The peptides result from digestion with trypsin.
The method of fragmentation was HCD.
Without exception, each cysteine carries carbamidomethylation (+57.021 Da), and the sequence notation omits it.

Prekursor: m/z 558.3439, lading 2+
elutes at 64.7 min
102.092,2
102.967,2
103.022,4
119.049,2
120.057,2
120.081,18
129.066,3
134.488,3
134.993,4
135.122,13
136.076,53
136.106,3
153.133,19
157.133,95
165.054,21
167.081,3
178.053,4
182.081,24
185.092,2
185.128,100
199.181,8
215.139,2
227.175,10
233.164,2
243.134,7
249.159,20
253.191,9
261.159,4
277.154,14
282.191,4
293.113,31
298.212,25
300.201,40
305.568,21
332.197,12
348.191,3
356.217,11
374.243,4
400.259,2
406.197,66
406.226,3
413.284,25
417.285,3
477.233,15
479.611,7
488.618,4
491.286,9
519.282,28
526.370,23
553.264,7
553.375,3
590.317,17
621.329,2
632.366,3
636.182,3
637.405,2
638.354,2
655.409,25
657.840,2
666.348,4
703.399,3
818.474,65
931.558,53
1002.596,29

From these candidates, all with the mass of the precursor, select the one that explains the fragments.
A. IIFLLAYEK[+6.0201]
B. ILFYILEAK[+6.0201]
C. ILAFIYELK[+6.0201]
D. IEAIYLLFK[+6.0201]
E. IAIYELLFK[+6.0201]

Choose E, IAIYELLFK[+6.0201].

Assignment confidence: firm
Ion assignments:
- b(2), 185.13
- a(2), 157.13
- IYE internal, 406.20
- y(6), 818.47
- imm(Y), 136.08
- y(7), 931.56
- y(2), 300.20
- YE internal, 293.11
- y(8), 1002.60
- IYEL internal, 519.28
- b(3), 298.21
- y(5), 655.41
- y(3), 413.28
- y(4), 526.37
- IY-CO internal, 249.16
- y(1), 153.13
- imm(F), 120.08
- b(5), 590.32
- AIYE internal, 477.23
- IY internal, 277.15
- y(1)-H2O, 135.12
- ELL internal, 356.22
- LL internal, 227.18
- LL-CO internal, 199.18
- EL internal, 243.13
- y(2)-H2O, 282.19
- LF internal, 261.16
- LLF internal, 374.24
- b(6), 703.40
- y(1)-NH3, 136.11
- AIY internal, 348.19
- y(5)-H2O, 637.41
- LF-CO internal, 233.16
- EL-CO internal, 215.14